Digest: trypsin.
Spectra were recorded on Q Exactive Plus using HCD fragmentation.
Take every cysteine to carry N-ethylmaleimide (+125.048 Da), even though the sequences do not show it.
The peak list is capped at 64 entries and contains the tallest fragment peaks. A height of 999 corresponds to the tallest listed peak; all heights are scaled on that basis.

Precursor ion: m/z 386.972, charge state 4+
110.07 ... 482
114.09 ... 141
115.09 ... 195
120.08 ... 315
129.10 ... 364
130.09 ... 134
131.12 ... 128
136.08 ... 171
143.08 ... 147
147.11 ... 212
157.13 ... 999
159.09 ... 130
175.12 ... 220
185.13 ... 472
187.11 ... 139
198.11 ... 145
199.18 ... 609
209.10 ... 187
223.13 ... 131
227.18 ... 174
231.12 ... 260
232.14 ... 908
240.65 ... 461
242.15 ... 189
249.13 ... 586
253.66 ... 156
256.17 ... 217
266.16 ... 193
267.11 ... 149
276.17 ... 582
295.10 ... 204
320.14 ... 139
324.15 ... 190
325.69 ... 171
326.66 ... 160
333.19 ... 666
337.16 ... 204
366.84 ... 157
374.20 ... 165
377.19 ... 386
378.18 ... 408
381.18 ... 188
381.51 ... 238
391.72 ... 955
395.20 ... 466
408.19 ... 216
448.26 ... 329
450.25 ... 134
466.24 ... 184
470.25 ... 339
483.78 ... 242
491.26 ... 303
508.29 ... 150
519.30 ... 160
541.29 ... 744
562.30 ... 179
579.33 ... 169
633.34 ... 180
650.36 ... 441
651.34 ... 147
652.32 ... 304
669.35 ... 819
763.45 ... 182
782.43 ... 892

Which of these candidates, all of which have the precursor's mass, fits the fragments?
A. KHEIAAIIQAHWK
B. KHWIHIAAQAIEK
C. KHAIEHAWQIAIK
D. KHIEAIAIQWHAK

A (KHEIAAIIQAHWK). Matched ions (b and y): 18 for A, 2 for B, 4 for C and 11 for D.

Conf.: 99%
Fragment ions: 157.13 -> int. IA-CO | 391.72 -> y6++ | 782.43 -> y6 | 669.35 -> y5 | 541.29 -> y4 | 333.19 -> y2 | 199.18 -> int. II-CO | 249.13 -> b2-NH3 | 110.07 -> immonium H | 185.13 -> int. IA | 395.20 -> b3 | 650.36 -> b6 | 378.18 -> b3-NH3 | 377.19 -> b3-H2O | 129.10 -> y1-H2O | 470.25 -> y3 | 448.26 -> y7++ | 652.32 -> y5-NH3 | 491.26 -> b4-NH3 | 483.78 -> y8++ | 256.17 -> int. IAA | 147.11 -> y1 | 337.16 -> int. QAH | 115.09 -> int. AA-CO | 266.16 -> b2 | 324.15 -> int. HW | 242.15 -> int. IQ | 209.10 -> int. AH | 763.45 -> b7 | 633.34 -> b6-NH3 | 562.30 -> b5-NH3 | 227.18 -> int. II | 325.69 -> b6++ | 579.33 -> b5 | 519.30 -> y9++ | 326.66 -> y5-NH3++ | 508.29 -> b4 | 267.11 -> int. HE | 143.08 -> int. AA | 198.11 -> b3++ | 130.09 -> y1-NH3 | 450.25 -> int. IQAH | 159.09 -> immonium W